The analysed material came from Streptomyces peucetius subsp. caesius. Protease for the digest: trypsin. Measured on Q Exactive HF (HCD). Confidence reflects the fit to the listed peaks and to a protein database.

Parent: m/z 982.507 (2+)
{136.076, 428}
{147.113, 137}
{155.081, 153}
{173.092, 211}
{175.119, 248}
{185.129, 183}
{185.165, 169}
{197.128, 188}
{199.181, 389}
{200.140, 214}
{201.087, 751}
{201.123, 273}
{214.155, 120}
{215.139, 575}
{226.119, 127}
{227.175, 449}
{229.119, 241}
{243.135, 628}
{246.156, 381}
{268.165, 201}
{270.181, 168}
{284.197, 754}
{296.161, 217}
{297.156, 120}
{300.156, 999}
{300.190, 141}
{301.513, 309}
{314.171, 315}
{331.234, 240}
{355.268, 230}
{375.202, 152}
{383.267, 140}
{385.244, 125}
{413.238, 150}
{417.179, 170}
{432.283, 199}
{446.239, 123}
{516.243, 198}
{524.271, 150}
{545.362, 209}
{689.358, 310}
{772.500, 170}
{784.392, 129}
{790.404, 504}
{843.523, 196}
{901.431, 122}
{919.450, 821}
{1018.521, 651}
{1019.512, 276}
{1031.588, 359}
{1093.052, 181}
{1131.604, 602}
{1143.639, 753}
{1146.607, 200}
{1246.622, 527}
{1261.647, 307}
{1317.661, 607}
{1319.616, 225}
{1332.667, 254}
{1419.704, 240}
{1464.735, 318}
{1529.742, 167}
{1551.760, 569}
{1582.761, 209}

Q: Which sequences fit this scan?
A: AEVISFADLVETGSVAEAR (0.99)

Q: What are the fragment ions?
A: 173.092 -> a2, 175.119 -> y1, 201.087 -> b2, 201.123 -> int. IS, 229.119 -> int. EV, 246.156 -> y2, 300.156 -> b3, 300.190 -> int. VIS, 375.202 -> y3, 385.244 -> a4, 413.238 -> b4, 446.239 -> y4, 689.358 -> y7, 790.404 -> y8, 901.431 -> y9-H2O, 919.450 -> y9, 1018.521 -> y10, 1131.604 -> y11, 1246.622 -> y12, 1317.661 -> y13, 1332.667 -> b13, 1419.704 -> b14, 1464.735 -> y14, 1551.760 -> y15

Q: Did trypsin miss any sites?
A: None present.